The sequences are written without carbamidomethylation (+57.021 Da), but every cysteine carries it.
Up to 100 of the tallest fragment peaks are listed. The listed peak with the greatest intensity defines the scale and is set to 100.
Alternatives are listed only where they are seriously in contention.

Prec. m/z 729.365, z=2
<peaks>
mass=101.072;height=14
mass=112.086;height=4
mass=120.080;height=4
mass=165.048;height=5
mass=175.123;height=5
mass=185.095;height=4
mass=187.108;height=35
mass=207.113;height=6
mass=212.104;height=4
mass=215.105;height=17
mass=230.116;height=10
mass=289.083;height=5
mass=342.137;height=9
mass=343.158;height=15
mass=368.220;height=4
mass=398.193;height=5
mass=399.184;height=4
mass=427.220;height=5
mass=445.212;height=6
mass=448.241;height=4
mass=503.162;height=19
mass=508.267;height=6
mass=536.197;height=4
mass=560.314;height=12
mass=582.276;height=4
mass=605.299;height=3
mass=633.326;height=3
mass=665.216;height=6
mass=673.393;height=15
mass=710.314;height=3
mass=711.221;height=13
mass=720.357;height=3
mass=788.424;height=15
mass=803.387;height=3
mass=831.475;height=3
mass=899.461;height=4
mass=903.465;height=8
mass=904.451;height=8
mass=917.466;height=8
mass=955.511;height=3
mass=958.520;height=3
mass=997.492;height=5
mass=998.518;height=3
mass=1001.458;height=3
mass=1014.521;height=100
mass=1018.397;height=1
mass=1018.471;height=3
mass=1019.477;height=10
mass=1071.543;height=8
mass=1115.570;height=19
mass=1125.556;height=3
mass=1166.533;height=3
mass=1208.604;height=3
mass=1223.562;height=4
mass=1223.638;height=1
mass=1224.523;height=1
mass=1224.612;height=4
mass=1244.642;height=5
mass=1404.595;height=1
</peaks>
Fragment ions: 560.314 y5 | 673.393 y6 | 788.424 y7 | 917.466 y8 | 1014.521 y9 | 1115.570 y10 | 215.105 b2 | 343.158 b3 | 899.461 y8-H2O | 997.492 y9-NH3 | 187.108 a2 | 720.357 prec-H2O++ | 101.072 immonium Q | 112.086 immonium R-NH3
Hits:
  DVQTPEDILNASR - 99%
Calculated mass: 1456.7158 Da; Cleavages seen: 7 of 12; Source protein: Imidazole glycerol phosphate synthase hisHF (LOC101495130, A0A1S2Y6C9); Position in protein: 75-87

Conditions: The specimen is from Cicer arietinum. Digested with trypsin. The instrument used was TripleTOF 6600.